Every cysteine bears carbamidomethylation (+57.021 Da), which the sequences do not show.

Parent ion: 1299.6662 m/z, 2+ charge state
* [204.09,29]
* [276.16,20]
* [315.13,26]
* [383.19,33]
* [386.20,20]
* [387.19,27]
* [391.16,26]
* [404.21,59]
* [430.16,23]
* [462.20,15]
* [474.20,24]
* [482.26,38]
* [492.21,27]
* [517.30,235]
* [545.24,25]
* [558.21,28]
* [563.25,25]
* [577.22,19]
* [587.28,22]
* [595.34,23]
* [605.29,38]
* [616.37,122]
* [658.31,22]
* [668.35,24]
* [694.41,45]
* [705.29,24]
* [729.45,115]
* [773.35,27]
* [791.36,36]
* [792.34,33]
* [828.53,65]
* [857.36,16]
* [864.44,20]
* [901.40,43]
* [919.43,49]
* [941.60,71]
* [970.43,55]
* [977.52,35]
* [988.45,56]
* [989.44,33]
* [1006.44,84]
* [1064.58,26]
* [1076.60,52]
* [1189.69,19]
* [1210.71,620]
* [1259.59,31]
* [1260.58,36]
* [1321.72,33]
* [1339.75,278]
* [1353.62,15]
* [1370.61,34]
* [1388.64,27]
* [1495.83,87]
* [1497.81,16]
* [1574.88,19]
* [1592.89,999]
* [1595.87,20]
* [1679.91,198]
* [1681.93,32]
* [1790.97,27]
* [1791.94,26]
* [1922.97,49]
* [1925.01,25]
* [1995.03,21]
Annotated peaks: 1592.89 [y15+], 1210.71 [y11+], 1339.75 [y12+], 517.30 [y4+], 1679.91 [y16+], 616.37 [y5+], 729.45 [y6+], 1495.83 [y14+], 1006.44 [b10+], 941.60 [y8+], 828.53 [y7+], 404.21 [y3+], 988.45 [b10-H2O+], 919.43 [b9+], 901.40 [b9-H2O+], 482.26 [internal-PGDIV], 605.29 [b6+], 791.36 [b8+], 1370.61 [b14-H2O+], 383.19 [internal-PGVE], 1321.72 [y12-H2O+], 1259.59 [b13+], 387.19 [y3-NH3+], 1388.64 [b14+], 1790.97 [y17-NH3+], 773.35 [b8-H2O+], 391.16 [internal-FGGE], 315.13 [internal-ADQ], 595.34 [internal-PGDIVL], 658.31 [b7-H2O+], 587.28 [b6-H2O+], 386.20 [y3-H2O+], 276.16 [y2+], 1574.88 [y15-H2O+]
Top hit: ITFGGEADQSPGVEPGDIVLVLQEK
Estimated probability: 99%
Modifications: none
Elemental formula: C115H184N28O40
Error: -1.8 ppm
Matched intensity: 81%
Backbone bonds with an ion: 14 of 24
Protein's organism: Danio rerio
Stretches of unproven order: I1-E6, A7-D8, G12-V13, P15-D17, E24-K25

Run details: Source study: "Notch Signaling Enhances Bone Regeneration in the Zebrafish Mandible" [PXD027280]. The specimen is from Danio rerio. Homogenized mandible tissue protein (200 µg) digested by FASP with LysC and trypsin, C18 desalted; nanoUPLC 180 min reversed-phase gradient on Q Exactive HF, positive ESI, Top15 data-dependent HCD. Conditions of this sample: material: regenerating mandible tissue. Peptides were produced with trypsin as the protease. Source instrument: Q Exactive HF. Fragment m/z values are singly charged equivalents where a charge could be assigned, and as recorded otherwise.